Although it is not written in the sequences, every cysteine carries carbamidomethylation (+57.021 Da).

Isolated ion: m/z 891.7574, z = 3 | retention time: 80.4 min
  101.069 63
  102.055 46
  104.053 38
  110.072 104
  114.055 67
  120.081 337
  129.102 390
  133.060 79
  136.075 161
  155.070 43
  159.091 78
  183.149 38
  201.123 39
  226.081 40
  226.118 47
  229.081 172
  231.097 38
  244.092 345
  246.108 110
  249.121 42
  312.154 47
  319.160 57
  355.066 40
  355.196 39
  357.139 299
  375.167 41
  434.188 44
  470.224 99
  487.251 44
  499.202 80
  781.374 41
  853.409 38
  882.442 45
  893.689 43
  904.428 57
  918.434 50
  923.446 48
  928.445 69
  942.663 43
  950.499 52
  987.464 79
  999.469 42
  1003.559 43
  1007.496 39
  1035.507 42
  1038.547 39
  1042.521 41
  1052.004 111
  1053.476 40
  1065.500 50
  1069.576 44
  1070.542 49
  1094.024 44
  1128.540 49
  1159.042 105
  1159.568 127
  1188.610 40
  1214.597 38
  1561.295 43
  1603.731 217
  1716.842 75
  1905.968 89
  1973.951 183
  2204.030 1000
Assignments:
- 319.160: y3
- 434.188: y4
- 781.374: y7
- 928.445: y8
- 999.469: y9
- 1716.842: y15
- 1973.951: y17
- 987.464: y17(2+)
- 1052.004: y18(2+)
- 2204.030: y19
- 114.055: b1
- 229.081: b2
- 357.139: b3
- 470.224: b4
- 1094.024: y19-17(2+)
- 1214.597: y21-17(2+)
- 1053.476: b9-17
- 201.123: int(SL)
- 231.097: int(TE)
- 244.092: int(DQ)
- 101.069: Imm-Q
- 102.055: Imm-E
- 120.081: Imm-F
Suggested sequence: [+42.0106]-ADQLTEEQIAEFKEAFSLFDKDG, probability 99%
Mass error: +0.4 ppm | Matched intensity: 54% | Backbone bonds with an ion: 12 of 22 | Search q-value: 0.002 | Protein: Calmodulin-1 (CALM1, P0DP23) | Location: 2-24 | Taxon: Homo sapiens

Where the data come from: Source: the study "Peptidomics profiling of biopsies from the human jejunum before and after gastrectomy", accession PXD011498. The sample was prepared from Homo sapiens. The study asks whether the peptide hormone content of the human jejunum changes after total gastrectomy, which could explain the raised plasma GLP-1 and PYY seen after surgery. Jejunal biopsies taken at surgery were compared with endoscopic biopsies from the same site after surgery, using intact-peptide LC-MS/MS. The sample: material: jejunum biopsy tissue; extract: peptides, guanidine HCl homogenate, acetonitrile precipitation, HLB solid phase extraction, reduced and alkylated. The spectra come from peptides that were not subjected to protease digestion. The measurements were made on Q Exactive.